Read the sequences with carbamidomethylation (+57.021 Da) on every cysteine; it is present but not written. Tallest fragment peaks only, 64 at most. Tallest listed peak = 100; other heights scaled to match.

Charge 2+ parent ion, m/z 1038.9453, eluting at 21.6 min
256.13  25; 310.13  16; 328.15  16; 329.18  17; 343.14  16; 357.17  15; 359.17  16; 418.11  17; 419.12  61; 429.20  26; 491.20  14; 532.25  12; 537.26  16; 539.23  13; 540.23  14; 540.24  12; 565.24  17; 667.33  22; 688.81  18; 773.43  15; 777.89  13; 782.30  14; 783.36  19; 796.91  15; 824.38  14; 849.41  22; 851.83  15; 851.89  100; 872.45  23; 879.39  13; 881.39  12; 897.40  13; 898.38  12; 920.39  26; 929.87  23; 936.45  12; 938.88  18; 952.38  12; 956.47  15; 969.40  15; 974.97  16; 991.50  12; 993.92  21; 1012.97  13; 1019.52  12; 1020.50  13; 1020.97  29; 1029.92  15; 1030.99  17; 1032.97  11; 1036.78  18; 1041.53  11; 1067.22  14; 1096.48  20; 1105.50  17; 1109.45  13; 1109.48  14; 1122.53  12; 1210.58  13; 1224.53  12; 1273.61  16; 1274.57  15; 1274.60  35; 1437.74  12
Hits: {"SICEEFSQQADDKGCFR": "75%"}
Observed mass: 2075.876 Da
Fragment ions: 539.23: y4, 667.33: y5, 897.40: y7, 1096.48: y9, 1224.53: y10, 938.88: y15²⁺, 1109.45: b9, 879.39: y7-H2O, 540.23: y9-NH3²⁺, 929.87: y15-H2O²⁺, 343.14: b3-H2O, 1029.92: precursor-H2O²⁺

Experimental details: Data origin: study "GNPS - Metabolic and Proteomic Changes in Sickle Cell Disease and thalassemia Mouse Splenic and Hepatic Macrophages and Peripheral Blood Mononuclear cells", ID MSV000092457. The sample is from Mus musculus. The sample: material: spleen macrophages; health: beta-thalassemia; genotype: Hbbth3/+ (heterozygous beta1/beta2 globin deletion). Protease used: trypsin. The instrument in this experiment was timsTOF Pro 2.